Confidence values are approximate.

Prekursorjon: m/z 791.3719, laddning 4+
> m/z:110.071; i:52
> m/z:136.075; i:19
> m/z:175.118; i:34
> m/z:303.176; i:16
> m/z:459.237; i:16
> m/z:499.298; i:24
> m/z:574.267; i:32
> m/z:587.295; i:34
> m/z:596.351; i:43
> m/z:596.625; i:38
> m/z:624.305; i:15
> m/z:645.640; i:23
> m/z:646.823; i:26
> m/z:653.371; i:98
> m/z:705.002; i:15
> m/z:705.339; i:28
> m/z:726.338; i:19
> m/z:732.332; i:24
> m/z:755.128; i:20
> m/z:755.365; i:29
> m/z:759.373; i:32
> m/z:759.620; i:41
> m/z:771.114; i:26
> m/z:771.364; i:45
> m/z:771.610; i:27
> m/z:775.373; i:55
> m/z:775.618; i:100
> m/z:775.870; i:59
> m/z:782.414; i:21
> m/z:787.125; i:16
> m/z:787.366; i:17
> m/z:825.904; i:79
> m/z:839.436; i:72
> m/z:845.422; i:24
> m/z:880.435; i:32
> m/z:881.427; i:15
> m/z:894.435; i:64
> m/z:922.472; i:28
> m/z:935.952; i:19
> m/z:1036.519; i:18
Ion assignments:
175.118  y1 +R
303.176  y2 +Q
499.298  y4 +PV
596.351  y5 +P
653.371  y6 +G
782.414  y7 +E
839.436  y8 +G
459.237  b2 +[+229.1629]-ND
574.267  b3 +D
732.332  b5 +GT
845.422  b6 +I
646.823  b9++ +YQR
825.904  b13++
894.435  b14++ +H
596.625  b14+++
645.640  b15+++ +M[+15.9949]
726.338  b17+++ +QN
922.472  y9-CH4SO
1036.519  y10-CH4SO
775.373  precursor-CH4SO++++
110.071  Imm-H
136.075  Imm-Y
775.618  precursor-CH4SO++++ 13C
775.870  precursor-CH4SO++++ 13C2
Hits:
1. [+229.1629]-NDDGTIYQRPFGGHM[+15.9949]QNM[+15.9949]GEGPPVQR (very strong, 99%)
Intensity explained: 70%; Bonds covered: 16 of 25; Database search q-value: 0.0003; Measured neutral mass: 3161.458 Da; Stretches of unproven order: N1-D2, G4-T5, Y7-R9, P10-G13, Q16-N17, P23-V24

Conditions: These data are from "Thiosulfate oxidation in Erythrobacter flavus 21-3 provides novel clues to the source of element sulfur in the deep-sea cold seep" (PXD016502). Species of origin: Qipengyuania flava. Recorded for this sample: strain: 21-3; genome: CP032228; material: cells; genotype: wild type; medium: 2216E marine broth in artificial seawater. The proteins underwent trypsin digestion. Which instrument and fragmentation? Q Exactive Plus and HCD.